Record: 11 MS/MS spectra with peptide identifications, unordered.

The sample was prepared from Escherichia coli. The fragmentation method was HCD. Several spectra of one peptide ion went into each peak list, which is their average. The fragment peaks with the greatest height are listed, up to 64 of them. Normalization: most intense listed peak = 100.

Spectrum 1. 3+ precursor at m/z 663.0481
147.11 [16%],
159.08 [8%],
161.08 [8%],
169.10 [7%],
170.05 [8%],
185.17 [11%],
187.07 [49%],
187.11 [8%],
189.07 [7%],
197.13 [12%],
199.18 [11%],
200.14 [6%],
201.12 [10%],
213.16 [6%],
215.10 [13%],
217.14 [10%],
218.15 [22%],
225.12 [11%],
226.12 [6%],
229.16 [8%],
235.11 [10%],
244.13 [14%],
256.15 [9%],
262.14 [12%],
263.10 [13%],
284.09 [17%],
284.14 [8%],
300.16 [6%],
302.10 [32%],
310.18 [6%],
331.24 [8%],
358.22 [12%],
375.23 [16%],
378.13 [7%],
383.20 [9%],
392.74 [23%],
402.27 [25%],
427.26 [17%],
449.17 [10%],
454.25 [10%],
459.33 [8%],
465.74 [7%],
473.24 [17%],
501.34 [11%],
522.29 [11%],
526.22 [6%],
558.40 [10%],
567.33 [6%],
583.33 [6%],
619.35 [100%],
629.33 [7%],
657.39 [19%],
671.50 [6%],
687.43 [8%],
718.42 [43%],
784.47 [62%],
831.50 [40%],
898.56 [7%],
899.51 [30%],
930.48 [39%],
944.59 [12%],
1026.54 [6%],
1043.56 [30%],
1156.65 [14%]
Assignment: GMINKLSADLLIVPFIDK
Assignment confidence: 99%
Next best: none in contention
Molecular formula: C92H155N21O25S
Intensity explained: 52%
Order not shown by the fragments: G1-M2, I3-D9
Annotation: y1 +K (147.11); y2 +D (262.14); y3 +I (375.23); y4 +F (522.29); y5 +P (619.35); y5++ (310.18); y6 +V (718.42); y7 +I (831.50); y8 +L (944.59); b2 +GM (189.07); b9 (930.48); b9++ (465.74); b10 +L (1043.56); b11 +L (1156.65); y2-H2O (244.13); b3-H2O (284.14); b10-NH3 (1026.54); a2 (161.08); SA internal (159.08); IV-CO internal (185.17); AD internal (187.07); VP internal (197.13); LS internal (201.12); IV internal (213.16); ADL internal (300.16); PFI internal (358.22); PFID internal (473.24)

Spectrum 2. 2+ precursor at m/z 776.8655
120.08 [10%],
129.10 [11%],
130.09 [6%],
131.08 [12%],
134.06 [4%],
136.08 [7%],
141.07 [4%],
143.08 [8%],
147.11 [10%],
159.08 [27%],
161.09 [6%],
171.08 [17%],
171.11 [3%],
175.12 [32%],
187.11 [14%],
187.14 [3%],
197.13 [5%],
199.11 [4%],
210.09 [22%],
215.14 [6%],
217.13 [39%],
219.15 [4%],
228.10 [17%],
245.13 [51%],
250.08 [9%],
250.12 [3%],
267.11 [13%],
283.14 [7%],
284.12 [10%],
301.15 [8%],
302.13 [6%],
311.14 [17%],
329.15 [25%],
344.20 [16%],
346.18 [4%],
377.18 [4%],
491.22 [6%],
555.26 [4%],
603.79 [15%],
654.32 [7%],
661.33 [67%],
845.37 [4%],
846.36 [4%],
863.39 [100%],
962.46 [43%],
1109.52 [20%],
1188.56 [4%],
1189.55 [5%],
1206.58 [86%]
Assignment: GTSTPFVSN[Deamidated]GLNSDR
Assignment confidence: 99%
Next best: none in contention
Molecular formula: C64H101N19O26
Intensity explained: 78%
Order not shown by the fragments: G1-T2, S3-T4, S8-N9, G10-L11, S13-D14
Annotation: y1 +R (175.12); y3 +SD (377.18); y4 +N (491.22); y6 +GL (661.33); y8 +SN[Deamidated] (863.39); y9 +V (962.46); y10 +F (1109.52); y11 +P (1206.58); y11++ (603.79); b2 +GT (159.08); y8-H2O (845.37); y8-NH3 (846.36); y11-H2O (1188.56); y11-NH3 (1189.55); b2-H2O (141.07); b3-H2O (228.10); b4-H2O (329.15); a2 (131.08); GL internal (171.11); VS internal (187.11); TP internal (199.11); PF-CO internal (217.13); PF internal (245.13); VSN[Deamidated]-H2O internal (284.12); VSN[Deamidated] internal (302.13); PFV internal (344.20); TPF internal (346.18); Imm-F (120.08)

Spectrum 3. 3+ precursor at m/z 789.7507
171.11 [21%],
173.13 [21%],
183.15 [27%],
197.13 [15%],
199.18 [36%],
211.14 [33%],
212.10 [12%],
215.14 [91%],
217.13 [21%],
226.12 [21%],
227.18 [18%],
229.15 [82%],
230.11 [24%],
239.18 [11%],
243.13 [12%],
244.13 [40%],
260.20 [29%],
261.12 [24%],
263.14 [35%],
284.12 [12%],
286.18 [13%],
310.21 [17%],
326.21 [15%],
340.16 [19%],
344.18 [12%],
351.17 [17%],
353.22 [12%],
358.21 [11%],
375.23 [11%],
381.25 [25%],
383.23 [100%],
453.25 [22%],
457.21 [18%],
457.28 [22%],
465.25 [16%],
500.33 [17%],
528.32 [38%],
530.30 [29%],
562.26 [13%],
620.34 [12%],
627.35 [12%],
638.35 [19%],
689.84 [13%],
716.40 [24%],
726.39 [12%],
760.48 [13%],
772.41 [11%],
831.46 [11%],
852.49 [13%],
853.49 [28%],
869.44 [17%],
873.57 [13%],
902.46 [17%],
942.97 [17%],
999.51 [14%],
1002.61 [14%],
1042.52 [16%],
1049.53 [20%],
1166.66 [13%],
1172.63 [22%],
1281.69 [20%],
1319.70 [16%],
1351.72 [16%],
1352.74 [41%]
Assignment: GLLSLEQQGAAHLFGEPMLDIK
Assignment confidence: 90%
Next best: none in contention
Molecular formula: C106H171N27O32S
Intensity explained: 10%
Order not shown by the fragments: G1-L2, S4-L13, G15-E16, P17-D20, I21-K22
Annotation: y2 +IK (260.20); y6 (716.40); y8 +GE (902.46); y9 +F (1049.53); y19++ (1042.52); b2 +GL (171.11); b4-H2O (353.22)

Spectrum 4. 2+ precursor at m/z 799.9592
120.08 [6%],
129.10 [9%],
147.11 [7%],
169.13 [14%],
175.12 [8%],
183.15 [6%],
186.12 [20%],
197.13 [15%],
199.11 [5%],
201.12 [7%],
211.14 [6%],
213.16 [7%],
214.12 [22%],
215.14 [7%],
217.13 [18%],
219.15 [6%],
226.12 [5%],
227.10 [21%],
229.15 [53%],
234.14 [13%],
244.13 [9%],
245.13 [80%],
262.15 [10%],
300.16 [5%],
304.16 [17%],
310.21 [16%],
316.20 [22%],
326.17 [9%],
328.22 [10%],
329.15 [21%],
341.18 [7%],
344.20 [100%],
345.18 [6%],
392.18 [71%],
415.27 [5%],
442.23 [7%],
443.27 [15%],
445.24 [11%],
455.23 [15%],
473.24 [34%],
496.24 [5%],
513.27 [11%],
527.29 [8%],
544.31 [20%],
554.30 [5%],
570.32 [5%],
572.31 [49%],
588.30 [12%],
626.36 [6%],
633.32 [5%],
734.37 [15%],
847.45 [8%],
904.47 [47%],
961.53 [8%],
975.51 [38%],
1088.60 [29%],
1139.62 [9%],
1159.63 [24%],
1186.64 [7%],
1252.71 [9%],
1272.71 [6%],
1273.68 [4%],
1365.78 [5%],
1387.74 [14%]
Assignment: GVDGLRLDVVN[Deamidated]LISK
Assignment confidence: 90%
Next best: none in contention
Molecular formula: C70H123N19O23
Intensity explained: 9%
Order not shown by the fragments: G1-G4, R6-N11
Annotation: y1 +K (147.11); y2 +S (234.14); b4 (329.15); b5 +L (442.23); b11 (1139.62); b11++ (570.32); b12 +L (1252.71); b13 +I (1365.78); a2 (129.10); a3 (244.13)

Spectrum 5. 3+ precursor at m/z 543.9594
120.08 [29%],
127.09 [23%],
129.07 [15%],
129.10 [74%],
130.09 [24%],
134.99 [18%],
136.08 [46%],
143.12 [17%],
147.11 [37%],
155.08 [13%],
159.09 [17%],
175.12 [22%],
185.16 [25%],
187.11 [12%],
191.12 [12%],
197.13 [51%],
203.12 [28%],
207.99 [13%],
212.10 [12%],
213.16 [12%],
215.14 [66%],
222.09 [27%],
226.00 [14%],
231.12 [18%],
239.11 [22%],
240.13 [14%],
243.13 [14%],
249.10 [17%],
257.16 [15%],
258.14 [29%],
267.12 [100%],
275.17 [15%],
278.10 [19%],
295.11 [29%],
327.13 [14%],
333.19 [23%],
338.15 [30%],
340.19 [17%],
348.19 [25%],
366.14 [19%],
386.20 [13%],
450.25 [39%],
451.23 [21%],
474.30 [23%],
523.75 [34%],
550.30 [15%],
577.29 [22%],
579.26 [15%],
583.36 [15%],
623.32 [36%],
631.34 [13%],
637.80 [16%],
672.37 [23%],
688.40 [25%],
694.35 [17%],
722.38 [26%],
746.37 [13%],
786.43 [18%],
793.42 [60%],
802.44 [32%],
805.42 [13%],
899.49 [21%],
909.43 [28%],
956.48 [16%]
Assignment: HTVVTKEYPLEWK
Assignment confidence: 90%
Next best: none in contention
Molecular formula: C77H116N18O21
Intensity explained: 17%
Order not shown by the fragments: H1-T2, V3-Y8, P9-E11
Annotation: y1 +K (147.11); y2 +W (333.19); y5 +PLE (672.37); b2 +HT (239.11); y1-H2O (129.10); y1-NH3 (130.09); Imm-Y (136.08); Imm-W (159.09)

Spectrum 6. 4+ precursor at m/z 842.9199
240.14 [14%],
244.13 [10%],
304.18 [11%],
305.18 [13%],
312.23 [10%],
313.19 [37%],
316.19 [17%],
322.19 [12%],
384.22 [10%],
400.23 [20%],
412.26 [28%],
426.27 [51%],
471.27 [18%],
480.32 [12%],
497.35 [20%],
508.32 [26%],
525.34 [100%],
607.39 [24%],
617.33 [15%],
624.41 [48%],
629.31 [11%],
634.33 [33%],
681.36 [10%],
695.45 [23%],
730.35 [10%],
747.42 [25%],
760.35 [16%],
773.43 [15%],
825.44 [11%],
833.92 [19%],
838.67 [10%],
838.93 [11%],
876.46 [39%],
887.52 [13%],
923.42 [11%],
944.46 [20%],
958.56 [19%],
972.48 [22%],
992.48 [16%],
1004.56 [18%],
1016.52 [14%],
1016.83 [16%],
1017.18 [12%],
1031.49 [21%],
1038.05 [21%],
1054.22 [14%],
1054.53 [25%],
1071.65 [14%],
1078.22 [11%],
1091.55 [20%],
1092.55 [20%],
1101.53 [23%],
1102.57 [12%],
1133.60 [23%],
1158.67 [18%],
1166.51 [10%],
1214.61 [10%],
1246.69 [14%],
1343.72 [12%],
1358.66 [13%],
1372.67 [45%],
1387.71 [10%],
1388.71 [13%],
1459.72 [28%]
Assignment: HAISGYMYNEKGENLSNTLIEKEIYAPAGR
Assignment confidence: 99%
Next best: none in contention
Molecular formula: C148H230N40O48S
Intensity explained: 25%
Order not shown by the fragments: H1-I3, S4-Y6, N9-E10, G12-L19, P27-R30
Annotation: y4 (400.23); y5 +A (471.27); y6 +Y (634.33); y7 +I (747.42); y8 +E (876.46); y9 +K (1004.56); y10 +E (1133.60); y11 +I (1246.69); y19++ (1038.05); b3 +HAI (322.19); b6 +SGY (629.31); b7 +M (760.35); b8 +Y (923.42); b10 +NE (1166.51); b3-H2O (304.18); p-NH3++++ (838.67); APA internal (240.14); p-NH3++++ isotope (838.93)

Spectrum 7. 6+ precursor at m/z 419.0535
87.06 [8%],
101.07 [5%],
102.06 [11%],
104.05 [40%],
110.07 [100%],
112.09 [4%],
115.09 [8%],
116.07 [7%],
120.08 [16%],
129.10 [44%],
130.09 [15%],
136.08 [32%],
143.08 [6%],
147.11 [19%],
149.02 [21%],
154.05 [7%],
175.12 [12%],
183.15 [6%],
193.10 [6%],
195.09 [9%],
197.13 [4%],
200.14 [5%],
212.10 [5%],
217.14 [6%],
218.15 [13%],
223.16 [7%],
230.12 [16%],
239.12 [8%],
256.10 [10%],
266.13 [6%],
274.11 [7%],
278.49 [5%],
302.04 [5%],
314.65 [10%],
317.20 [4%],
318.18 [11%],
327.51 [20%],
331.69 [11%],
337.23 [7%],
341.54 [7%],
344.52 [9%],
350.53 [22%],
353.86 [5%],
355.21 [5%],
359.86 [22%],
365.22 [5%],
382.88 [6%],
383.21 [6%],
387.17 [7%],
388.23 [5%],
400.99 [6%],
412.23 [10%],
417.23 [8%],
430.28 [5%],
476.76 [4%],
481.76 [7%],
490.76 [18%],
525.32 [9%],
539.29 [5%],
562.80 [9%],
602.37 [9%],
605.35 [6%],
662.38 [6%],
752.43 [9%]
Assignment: HTTVHTRFPPEPNGYLHIGHAK
Assignment confidence: 99%
Next best: none in contention
Molecular formula: C114H169N35O30
Intensity explained: 57%
Order not shown by the fragments: H1-T2, T3-R7, P10-Y15
Annotation: y1 +K (147.11); y2 +A (218.15); y3 +H (355.21); y4 +G (412.23); y5 +I (525.32); y6 +H (662.38); y6++ (331.69); y7++ +L (388.23); b2 +HT (239.12); b7++ (417.23); b7+++ (278.49); b8++ +F (490.76); b8+++ (327.51); b9++ +P (539.29); b9+++ (359.86); y1-H2O (129.10); y1-NH3 (130.09); y2-H2O (200.14); b8-H2O++ (481.76); GH internal (195.09); PN internal (212.10); GHA internal (266.13); Imm-N (87.06); Imm-E (102.06); Imm-H (110.07); Imm-R-NH3 (112.09); Imm-F (120.08); Imm-Y (136.08)

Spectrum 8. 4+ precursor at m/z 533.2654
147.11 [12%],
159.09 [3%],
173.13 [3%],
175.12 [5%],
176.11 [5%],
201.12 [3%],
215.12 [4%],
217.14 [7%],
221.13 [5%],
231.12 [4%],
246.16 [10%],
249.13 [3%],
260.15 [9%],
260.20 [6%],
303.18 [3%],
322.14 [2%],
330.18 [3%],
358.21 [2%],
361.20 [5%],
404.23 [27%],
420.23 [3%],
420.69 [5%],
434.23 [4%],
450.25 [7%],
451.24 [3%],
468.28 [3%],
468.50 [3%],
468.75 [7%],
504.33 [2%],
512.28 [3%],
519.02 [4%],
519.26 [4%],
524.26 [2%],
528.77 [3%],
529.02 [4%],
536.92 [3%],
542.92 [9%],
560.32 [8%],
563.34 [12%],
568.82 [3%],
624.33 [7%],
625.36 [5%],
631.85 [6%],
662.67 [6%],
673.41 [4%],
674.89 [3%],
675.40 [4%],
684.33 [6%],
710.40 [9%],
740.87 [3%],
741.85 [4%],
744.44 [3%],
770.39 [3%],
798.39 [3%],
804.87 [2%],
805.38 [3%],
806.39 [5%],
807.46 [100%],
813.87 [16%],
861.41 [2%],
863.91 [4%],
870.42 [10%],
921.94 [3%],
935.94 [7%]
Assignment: GSDWREHSATRIDDLMLK
Assignment confidence: 90%
Next best: none in contention
Molecular formula: C90H144N28O30S
Intensity explained: 26%
Order not shown by the fragments: W4-H7, S8-D14
Annotation: y1 +K (147.11); y2 +L (260.20); y4 +LM (504.33); y11++ (631.85); y15+++ (624.33); y15++++ (468.50); y16+++ +D (662.67); y17++++ +S (519.02); b14++ (813.87); b14+++ (542.92); b15++ +L (870.42); b16++ +M (935.94); b14-H2O++ (804.87); b15-H2O++ (861.41); p-H2O++++ (528.77); p-NH3++++ (529.02); LML internal (358.21); Imm-W (159.09); y17++++ isotope (519.26); b14-H2O++ isotope (805.38)

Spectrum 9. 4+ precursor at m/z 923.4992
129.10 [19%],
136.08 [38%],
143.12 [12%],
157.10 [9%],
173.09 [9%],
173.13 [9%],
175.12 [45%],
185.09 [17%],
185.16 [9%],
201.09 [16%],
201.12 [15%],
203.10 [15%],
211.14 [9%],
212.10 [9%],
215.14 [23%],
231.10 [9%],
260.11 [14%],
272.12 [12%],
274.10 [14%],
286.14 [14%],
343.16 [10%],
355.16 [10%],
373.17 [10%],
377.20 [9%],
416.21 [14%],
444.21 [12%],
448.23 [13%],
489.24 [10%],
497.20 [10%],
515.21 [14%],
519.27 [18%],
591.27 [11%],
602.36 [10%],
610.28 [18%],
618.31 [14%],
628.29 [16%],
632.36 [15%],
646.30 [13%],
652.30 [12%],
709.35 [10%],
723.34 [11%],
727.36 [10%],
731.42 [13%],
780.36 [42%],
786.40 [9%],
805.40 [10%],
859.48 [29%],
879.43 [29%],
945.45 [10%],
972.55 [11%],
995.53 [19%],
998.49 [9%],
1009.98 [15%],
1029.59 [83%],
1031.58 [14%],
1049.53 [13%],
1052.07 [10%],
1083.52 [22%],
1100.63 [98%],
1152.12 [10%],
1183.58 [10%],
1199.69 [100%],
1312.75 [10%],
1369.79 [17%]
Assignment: GWRIGAENSGHVILLDKTTTGDGIVAGLQVLAAMAR
Assignment confidence: 90%
Next best: none in contention
Molecular formula: C161H268N48O49S
Intensity explained: 43%
Order not shown by the fragments: G1-D22, M34-A35
Annotation: y1 +R (175.12); y3 +MA (377.20); y4 +A (448.23); y5 +A (519.27); y6 +L (632.36); y7 +V (731.42); y8 +Q (859.48); y9 +L (972.55); y10 +G (1029.59); y11 +A (1100.63); y12 +V (1199.69); y13 +I (1312.75); y14 +G (1369.79); TGD internal (274.10); DGI internal (286.14); GDGI internal (343.16)

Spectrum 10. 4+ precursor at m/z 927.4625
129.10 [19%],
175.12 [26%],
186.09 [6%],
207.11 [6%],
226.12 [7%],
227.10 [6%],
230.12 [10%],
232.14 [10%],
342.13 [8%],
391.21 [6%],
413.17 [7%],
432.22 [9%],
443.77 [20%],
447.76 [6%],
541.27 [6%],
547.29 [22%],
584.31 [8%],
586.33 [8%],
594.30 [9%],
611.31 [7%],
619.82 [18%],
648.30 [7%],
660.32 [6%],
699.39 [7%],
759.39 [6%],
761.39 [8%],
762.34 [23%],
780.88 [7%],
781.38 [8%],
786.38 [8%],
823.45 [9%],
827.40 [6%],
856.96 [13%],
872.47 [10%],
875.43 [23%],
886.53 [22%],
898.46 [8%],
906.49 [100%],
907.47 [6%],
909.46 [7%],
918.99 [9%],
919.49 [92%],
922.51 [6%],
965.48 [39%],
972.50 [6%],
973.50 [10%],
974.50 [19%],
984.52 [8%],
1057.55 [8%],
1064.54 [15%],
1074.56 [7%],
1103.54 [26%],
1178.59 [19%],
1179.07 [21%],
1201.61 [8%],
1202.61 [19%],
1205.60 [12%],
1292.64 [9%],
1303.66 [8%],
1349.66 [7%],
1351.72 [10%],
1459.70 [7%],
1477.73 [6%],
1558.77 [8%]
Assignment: GTTQLKGHVMNALPEDAKAWVEEHVGFVDSAVDR
Assignment confidence: 90%
Next best: none in contention
Molecular formula: C162H252N46O52S
Intensity explained: 28%
Order not shown by the fragments: G1-H8, M10-N11, P14-A17, K18-W20, G26-F27, V28-D29, S30-D33
Annotation: y1 +R (175.12); y5 (547.29); y7 +VD (761.39); y9 +GF (965.48); y10 +V (1064.54); y11 +H (1201.61); y13 +EE (1459.70); y14 +V (1558.77); y17++ +KAW (972.50); y21++ (1178.59); b8 (823.45); b9 +V (922.51); b11++ +MN (584.31); b12++ +A (619.82); b13 +L (1351.72); b12-NH3++ (611.31); b19-NH3++ (973.50); PED internal (342.13); PEDA internal (413.17); PEDAK internal (541.27)

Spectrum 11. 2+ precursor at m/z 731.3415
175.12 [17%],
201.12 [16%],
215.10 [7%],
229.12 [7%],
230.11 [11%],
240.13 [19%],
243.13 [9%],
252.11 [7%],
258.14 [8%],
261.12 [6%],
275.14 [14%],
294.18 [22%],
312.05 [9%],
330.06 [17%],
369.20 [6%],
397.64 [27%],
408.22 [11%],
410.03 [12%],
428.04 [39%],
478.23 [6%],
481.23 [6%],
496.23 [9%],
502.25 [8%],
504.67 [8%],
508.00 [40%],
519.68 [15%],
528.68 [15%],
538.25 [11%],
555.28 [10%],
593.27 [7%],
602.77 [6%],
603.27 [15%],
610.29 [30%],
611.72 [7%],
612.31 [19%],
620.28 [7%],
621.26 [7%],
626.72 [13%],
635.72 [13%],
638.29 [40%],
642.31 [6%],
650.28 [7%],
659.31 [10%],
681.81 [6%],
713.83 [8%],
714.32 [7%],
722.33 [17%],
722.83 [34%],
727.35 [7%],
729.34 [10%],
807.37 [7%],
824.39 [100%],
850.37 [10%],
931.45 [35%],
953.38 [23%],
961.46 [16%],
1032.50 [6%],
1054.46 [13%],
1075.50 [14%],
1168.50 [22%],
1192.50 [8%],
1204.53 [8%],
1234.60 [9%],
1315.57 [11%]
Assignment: GSLENHPDGFNFK
Assignment confidence: 99%
Next best: none in contention
Molecular formula: C65H92N18O21
Intensity explained: 51%
Order not shown by the fragments: G1-S2, G9-F10
Annotation: y2 +FK (294.18); y3 +N (408.22); y5 +GF (612.31); y6 +D (727.35); y7 +P (824.39); y8 +H (961.46); y8++ (481.23); y9 +N (1075.50); y9++ (538.25); y10 +E (1204.53); y10++ (602.77); y11++ +L (659.31); b3 +GSL (258.14); b6 +ENH (638.29); b8 +PD (850.37); b10 +GF (1054.46); b11 +N (1168.50); b12 +F (1315.57); y7-NH3 (807.37); b3-H2O (240.13); b6-H2O (620.28); b6-NH3 (621.26); a6 (610.29); p-H2O++ (722.33); p-NH3++ (722.83); SL internal (201.12); LE internal (243.13); NH internal (252.11)